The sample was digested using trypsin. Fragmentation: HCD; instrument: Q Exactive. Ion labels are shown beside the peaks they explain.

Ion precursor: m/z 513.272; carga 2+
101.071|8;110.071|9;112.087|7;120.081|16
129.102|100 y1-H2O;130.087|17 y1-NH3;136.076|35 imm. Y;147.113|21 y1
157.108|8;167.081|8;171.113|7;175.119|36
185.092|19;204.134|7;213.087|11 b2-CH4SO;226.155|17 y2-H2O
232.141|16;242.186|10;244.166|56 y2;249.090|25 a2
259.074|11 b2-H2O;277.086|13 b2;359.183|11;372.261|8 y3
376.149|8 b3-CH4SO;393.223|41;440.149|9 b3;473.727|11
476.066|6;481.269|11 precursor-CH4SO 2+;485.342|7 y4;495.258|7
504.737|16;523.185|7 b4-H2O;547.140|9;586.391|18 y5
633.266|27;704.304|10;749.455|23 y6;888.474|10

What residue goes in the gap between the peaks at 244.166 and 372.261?
The gap is 128.095, which matches lysine (K), residue mass 128.095.

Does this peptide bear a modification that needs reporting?
Yes, as follows: oxidation on M1.

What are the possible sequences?
M[Oxidation]EYTLKPK
ID confidence: 99%

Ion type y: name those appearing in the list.
y1, y2, y3, y4, y5 and y6.

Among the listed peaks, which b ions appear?
b2 and b3.

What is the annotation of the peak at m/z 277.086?
The signal at m/z 277.086 is annotated b2: the first 2 residues (ME), charge 1+.

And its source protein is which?
Beta-2-glycoprotein 1 (LOC106585643, A0A1S3PIP9), residues 334 to 341; the same sequence is also encoded elsewhere (other genes: 1).